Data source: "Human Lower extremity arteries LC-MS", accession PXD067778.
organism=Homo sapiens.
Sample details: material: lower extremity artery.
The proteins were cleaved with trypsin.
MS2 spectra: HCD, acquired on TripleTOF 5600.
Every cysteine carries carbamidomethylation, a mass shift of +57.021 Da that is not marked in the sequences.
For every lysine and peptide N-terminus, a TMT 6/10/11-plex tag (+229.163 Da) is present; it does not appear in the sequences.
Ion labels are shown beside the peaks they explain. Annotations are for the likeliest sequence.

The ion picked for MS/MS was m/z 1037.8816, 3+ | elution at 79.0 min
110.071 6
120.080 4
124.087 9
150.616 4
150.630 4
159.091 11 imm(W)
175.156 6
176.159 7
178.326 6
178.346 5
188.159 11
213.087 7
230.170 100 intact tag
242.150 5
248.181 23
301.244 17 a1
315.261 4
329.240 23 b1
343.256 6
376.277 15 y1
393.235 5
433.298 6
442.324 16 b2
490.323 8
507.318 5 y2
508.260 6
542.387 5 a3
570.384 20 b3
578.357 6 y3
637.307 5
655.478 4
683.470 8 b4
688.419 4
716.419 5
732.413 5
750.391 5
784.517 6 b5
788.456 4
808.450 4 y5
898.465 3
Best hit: VLQLTSWDEDAWASKDTEAMK
P(correct): 0.90
Modified residues: only the fixed ones; Elemental formula: C130[13C]12H222N29[15N]3O43S; Monoisotopic mass: 3110.6203 Da; Precursor mass error: +0.9 ppm; Bond coverage: 9 of 20; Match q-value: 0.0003; From protein: Vinculin (VCL, P18206); Position in protein: 247-267; Species: Homo sapiens; Neutral mass: 3110.623 Da; Residues whose order the peaks leave open: S6-D16, T17-E18